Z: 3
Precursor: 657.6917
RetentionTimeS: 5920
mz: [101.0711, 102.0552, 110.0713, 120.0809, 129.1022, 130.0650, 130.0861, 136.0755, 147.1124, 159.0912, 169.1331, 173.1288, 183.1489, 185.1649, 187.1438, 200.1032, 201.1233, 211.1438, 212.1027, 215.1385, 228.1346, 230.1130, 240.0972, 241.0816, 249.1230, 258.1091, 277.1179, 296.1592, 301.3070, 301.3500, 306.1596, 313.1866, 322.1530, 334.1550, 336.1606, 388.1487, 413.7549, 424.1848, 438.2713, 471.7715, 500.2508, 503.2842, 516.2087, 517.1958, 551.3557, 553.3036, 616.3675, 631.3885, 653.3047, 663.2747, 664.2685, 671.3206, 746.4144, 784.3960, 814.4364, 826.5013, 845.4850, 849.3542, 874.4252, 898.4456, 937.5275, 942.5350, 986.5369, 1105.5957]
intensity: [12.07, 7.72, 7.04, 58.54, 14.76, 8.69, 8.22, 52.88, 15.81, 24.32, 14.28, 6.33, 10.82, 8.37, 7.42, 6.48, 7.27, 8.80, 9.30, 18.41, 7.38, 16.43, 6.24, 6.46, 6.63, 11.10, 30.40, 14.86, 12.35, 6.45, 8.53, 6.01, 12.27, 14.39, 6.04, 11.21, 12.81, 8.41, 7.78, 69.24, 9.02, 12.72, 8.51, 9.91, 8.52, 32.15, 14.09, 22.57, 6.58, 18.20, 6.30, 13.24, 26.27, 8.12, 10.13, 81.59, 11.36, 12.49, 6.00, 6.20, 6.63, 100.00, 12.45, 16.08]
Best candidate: QALASMSLNTQPILNLEK
Certainty: strong, 90%
Calculated mass: 1970.0507 Da
Precursor mass error: +1.3 ppm
Matched intensity: 25%
Bonds covered: 6 of 17
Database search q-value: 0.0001
Identified fragments:
a1: 101.0711
imm E: 102.0552
y1-H2O: 129.1022
y1-NH3: 130.0861
y1: 147.1124
b2: 200.1032
b3-NH3: 296.1592
b3: 313.1866
y7++: 413.7549
int. PILN: 438.2713
y4: 503.2842
int. PILNL: 551.3557
y5: 616.3675
b7-H2O: 671.3206
b8-H2O: 784.3960
y7: 826.5013
b9-H2O: 898.4456
y8-NH3: 937.5275
Probable co-eluting peptide: QEFEFWYPVDLRASGK, charge 3, m/z 657.99; its peaks: b2 258.1091, y6 631.3885, y7 746.4144, y8 845.4850, y9 942.5350, y10 1105.5957

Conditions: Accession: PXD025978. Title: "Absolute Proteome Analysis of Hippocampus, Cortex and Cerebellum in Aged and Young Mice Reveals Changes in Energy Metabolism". Material from Mus musculus was analysed. Conditions of this sample: strain: C57BL/10J; extract: SDS lysate, MED FASP LysC and trypsin digest. Enzymatic digestion was performed using trypsin. Precursors were fragmented using HCD; instrument: Q Exactive HF.